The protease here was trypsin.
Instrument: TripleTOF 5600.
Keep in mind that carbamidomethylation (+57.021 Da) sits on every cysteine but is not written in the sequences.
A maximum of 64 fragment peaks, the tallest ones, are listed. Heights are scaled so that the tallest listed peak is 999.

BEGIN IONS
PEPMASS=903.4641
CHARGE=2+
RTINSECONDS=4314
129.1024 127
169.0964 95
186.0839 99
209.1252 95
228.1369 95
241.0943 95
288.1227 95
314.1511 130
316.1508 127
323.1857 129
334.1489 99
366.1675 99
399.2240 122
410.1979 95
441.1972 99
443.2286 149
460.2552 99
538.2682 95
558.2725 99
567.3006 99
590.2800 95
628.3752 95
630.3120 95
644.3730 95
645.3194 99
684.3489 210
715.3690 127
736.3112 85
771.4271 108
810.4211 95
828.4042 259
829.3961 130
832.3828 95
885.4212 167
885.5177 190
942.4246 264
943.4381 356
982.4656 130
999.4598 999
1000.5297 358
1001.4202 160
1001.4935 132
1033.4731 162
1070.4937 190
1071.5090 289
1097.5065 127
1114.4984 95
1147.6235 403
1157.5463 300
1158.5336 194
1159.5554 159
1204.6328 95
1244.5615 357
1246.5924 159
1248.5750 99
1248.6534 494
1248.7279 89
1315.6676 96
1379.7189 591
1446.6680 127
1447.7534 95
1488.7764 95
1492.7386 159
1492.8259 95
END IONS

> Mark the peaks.
* 460.26 = y4+
* 644.37 = y6+ +AL
* 885.52 = y8+ +QL
* 1000.53 = y9+ +D
* 1147.62 = y10+ +F
* 1248.65 = y11+ +T
* 1379.72 = y12+ +M
* 186.08 = b3+ +AGG
* 314.15 = b4+ +Q
* 558.27 = b6+ +IM
* 1447.75 = b14+
* 443.23 = y4-NH3+
* 410.20 = b5-NH3+
* 399.22 = internal LTSP

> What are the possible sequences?
AGGQIMTFDQLALTSPR
Est. probability: 0.99

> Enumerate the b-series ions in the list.
b3, b4, b6 and b14.